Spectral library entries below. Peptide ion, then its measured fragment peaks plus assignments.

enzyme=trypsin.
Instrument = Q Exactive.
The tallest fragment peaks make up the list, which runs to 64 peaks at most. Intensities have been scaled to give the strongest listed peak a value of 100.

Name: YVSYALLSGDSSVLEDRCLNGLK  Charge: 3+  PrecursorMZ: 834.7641
157.134	11	int. AL-CO
173.128	10	int. LS-CO
175.119	20	?
185.129	14	int. AL
197.128	10	?
199.181	25	int. LL-CO
201.124	16	int. LS
214.119	9	?
215.139	14	?
223.108	25	int. SY-CO
227.176	14	int. LL
228.135	11	int. LN
235.144	100	a2
250.119	19	?
251.103	29	int. SY
263.139	40	b2
278.114	13	?
303.134	14	?
317.217	13	y3
322.140	62	int. SYA
332.161	28	b3-H2O
348.194	9	int. YAL
350.171	23	b3
376.150	9	?
417.215	15	?
431.262	10	y4
435.226	20	int. SYAL
580.282	9	?
717.377	18	y13++
718.352	9	?
758.419	11	?
773.430	9	?
779.957	13	?
803.399	26	y15++
817.419	11	?
837.005	9	?
846.917	50	y16++
903.457	50	y17++
918.482	11	y8
932.490	11	?
951.028	15	?
960.001	32	y18++
976.526	10	?
977.526	15	?
995.515	35	y19++
996.505	11	?
998.539	9	?
1003.486	34	?
1008.546	26	?
1045.569	14	?
1047.526	12	y9
1065.584	11	?
1077.058	11	y20++
1102.553	17	?
1108.553	11	?
1113.577	11	?
1120.565	38	y21++
1160.613	20	y10
1201.693	10	?
1262.581	23	?
1393.630	18	?
1433.732	18	y13
1605.799	11	y15
1692.823	21	y16
Assignment confidence: 99%

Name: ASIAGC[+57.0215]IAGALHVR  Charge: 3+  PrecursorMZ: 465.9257
157.134	9	int. IA-CO
159.077	10	b2
173.129	22	int. SI-CO
175.119	16	y1
183.113	4	int. SI-H2O
183.149	8	?
185.129	10	int. IA
185.165	3	?
187.144	3	?
190.065	4	int. GC[+57.0215]-CO
197.129	3	?
198.087	4	?
201.033	6	?
201.124	7	int. SI
204.135	5	?
211.144	3	?
215.139	4	?
218.060	27	int. GC[+57.0215]
226.155	4	?
231.113	4	?
234.124	9	?
240.134	6	?
246.128	12	int. C[+57.0215]I-CO
249.124	4	?
251.103	4	?
254.150	23	b3-H2O
260.197	5	?
261.102	7	?
269.125	3	?
272.160	6	b3
274.122	4	int. C[+57.0215]I
274.187	8	y2
283.144	3	?
283.177	5	?
289.097	37	int. AGC[+57.0215]
294.181	11	?
299.139	3	?
311.171	10	?
312.196	4	?
331.144	6	int. GC[+57.0215]I
374.185	5	?
380.148	5	?
382.209	3	b5-H2O
394.219	5	y3-NH3
402.180	8	int. IAGC[+57.0215]
407.267	4	?
411.247	15	y3
457.246	5	?
479.295	3	?
497.310	5	?
524.331	12	y4
570.331	12	?
595.368	9	y5
635.366	3	y6-NH3
652.389	70	y6
669.399	4	?
685.355	4	?
706.398	5	y7-NH3
723.426	100	y7
786.406	6	?
836.512	28	y8
996.531	3	?
1053.560	7	y10
1124.595	3	y11
Assignment confidence: 99%